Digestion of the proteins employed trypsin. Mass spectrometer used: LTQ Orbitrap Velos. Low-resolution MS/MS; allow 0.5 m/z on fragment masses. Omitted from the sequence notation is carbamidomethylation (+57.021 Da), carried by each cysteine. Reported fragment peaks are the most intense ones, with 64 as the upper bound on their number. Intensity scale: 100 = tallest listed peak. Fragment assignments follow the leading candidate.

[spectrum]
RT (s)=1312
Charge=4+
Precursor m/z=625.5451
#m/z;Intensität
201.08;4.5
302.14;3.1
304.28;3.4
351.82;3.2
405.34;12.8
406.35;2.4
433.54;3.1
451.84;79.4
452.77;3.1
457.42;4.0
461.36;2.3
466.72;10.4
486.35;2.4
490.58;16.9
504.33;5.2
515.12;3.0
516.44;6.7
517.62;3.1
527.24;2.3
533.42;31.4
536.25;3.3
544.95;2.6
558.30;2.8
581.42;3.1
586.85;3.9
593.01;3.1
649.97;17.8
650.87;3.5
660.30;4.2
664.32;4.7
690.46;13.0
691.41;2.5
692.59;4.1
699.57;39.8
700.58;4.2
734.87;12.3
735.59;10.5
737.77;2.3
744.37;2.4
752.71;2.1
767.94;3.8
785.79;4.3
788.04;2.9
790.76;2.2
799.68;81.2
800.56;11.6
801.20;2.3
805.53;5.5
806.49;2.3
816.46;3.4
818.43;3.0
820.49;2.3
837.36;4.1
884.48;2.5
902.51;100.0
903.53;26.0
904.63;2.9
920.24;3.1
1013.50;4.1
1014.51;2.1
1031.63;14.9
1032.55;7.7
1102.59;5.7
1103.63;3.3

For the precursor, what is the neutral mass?
The value is 2498.151 Da, the product of (m/z − 1.00728) and 4.

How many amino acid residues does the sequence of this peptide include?
It contains 24 residues.

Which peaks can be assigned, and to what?
304.28 y2 | 405.34 y3 | 406.35 y3 isotope | 451.84 y8++ | 466.72 b14+++ | 486.35 y4-H2O | 490.58 b15+++ | 504.33 y4 | 533.42 b16+++ | 593.01 b12++ | 649.97 b13++ | 690.46 y6 | 691.41 y6 isotope | 699.57 b14++ | 734.87 b15++ | 799.68 b16++ | 805.53 y7 | 806.49 y7 isotope | 884.48 y8-H2O | 902.51 y8 | 903.53 y8 isotope | 1031.63 y9 | 1032.55 y9 isotope | 1102.59 y10 | 1103.63 y10 isotope

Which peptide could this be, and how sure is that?
RAPEHGHGVEGGNVAEPDADVTER (very high)

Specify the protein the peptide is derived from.
Hemopexin (HPX, A0AC11BH07), residues 28 to 51.

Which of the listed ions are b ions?
b12, b13, b14, b15 and b16.

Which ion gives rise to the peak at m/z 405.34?
The peak at m/z 405.34 is assigned to y3, which represents the last 3 residues (TER), charge 1+.